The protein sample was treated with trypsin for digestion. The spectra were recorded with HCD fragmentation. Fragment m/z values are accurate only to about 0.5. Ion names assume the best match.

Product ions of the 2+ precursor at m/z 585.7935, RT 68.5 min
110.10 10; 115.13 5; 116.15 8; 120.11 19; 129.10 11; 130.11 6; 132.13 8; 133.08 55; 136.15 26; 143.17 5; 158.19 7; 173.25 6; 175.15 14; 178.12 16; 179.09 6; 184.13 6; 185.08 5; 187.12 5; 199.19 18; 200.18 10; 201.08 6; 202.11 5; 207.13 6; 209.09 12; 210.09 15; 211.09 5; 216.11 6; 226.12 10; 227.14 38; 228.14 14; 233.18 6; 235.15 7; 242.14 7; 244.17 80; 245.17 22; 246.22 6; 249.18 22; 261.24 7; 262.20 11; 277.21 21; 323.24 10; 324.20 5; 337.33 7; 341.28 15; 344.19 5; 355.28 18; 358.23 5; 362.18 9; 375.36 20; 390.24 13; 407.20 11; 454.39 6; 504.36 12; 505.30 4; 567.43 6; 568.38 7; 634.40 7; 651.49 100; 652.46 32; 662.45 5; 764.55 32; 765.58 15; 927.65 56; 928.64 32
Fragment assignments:
175.15	y1 +R
262.20	y2 +S
651.49	y5 +LEF
764.55	y6 +L
927.65	y7 +Y
244.17	b2 +NE
407.20	b3 +Y
158.19	y1-NH3
634.40	y5-NH3
226.12	b2-H2O
227.14	b2-NH3
390.24	b3-NH3
216.11	a2
120.11	Imm-F
136.15	Imm-Y
652.46	y5+i
765.58	y6+i
928.64	y7+i
Proposed peptide: NEYLLEFSR [99%]
Molecular formula: C53H79N13O17 | Theoretical neutral mass: 1169.5717 Da | Matched intensity: 52% | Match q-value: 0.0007 | Observed mass: 1169.572 Da | Residues the ladder does not order: N1-E2, L5-F7